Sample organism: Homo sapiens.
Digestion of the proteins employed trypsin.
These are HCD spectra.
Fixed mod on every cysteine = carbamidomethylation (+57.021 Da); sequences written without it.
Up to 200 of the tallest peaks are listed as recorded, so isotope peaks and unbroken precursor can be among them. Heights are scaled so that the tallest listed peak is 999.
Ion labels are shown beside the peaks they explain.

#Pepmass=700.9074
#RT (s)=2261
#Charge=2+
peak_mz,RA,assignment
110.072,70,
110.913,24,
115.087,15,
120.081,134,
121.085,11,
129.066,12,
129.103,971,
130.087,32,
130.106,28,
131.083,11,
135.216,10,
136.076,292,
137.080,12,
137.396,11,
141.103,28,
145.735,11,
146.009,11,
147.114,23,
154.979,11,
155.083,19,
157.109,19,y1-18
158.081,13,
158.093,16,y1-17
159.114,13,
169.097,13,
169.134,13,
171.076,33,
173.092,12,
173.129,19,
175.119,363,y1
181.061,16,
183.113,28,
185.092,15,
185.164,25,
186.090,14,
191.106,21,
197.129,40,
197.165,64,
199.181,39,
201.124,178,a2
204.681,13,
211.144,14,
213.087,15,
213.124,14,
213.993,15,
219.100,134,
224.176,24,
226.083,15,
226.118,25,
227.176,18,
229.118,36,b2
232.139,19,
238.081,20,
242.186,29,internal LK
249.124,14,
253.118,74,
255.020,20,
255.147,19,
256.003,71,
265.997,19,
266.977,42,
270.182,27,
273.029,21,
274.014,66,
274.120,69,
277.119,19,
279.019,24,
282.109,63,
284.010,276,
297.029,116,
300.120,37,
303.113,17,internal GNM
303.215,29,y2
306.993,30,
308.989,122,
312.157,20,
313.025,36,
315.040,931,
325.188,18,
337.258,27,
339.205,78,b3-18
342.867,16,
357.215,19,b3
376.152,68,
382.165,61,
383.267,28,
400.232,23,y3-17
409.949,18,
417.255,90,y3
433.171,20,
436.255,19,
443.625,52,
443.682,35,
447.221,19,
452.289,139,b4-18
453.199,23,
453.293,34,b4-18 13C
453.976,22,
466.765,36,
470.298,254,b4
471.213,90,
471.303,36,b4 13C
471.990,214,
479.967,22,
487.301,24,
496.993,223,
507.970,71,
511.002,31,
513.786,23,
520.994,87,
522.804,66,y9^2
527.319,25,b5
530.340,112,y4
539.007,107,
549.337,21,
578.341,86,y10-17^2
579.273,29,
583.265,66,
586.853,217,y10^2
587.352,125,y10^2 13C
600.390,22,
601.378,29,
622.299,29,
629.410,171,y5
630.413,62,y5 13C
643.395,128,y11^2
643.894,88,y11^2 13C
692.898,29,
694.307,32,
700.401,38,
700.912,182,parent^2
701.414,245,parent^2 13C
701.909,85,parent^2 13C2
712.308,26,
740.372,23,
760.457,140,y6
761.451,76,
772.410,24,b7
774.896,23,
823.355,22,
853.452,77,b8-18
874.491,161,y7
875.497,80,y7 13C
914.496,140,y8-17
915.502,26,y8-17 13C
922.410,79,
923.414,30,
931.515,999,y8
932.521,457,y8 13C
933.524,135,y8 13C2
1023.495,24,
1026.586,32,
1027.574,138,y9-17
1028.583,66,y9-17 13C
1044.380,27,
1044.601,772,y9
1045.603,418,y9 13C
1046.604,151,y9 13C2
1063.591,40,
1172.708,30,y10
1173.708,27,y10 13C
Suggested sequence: DLKLGNMVLNKR
Posterior probability: 0.99
Other contenders: n/a
Modifications: none
Error: +2.3 ppm
Matched intensity: 51%
Backbone bonds with an ion: 11 of 11
Measured neutral mass: 1399.800 Da
Residues whose order the peaks leave open: none